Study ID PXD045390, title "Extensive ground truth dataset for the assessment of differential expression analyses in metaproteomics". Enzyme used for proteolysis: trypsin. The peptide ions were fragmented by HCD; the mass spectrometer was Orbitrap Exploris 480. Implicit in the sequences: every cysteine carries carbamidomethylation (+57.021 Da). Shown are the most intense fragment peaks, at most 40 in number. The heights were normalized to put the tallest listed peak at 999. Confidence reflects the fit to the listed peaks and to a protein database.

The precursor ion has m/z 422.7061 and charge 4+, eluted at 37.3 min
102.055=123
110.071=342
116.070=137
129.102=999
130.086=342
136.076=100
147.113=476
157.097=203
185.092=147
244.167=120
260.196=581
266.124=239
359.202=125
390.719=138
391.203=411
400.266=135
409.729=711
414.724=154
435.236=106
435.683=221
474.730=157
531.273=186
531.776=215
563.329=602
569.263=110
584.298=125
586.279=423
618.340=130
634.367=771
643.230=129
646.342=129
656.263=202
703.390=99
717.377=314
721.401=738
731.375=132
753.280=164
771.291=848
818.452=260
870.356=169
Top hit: VGAHSTSDDPSAYRPK
Conf.: high
Alternative assignments: none
Elemental formula: C71H110N22O26
Precursor mass error: -0.5 ppm
Share of listed intensity explained: 57%
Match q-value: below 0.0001
Marked peaks: 110.071: imm(H), 129.102: a2, 130.086: y1-NH3, 136.076: imm(Y), 147.113: y1, 157.097: b2, 185.092: int(PS), 244.167: y2, 266.124: int(GAH), 400.266: y3, 409.729: y7 2+, 435.683: b9 2+, 563.329: y4, 634.367: y5, 703.390: y6-H2O, 721.401: y6, 818.452: y7, 870.356: b9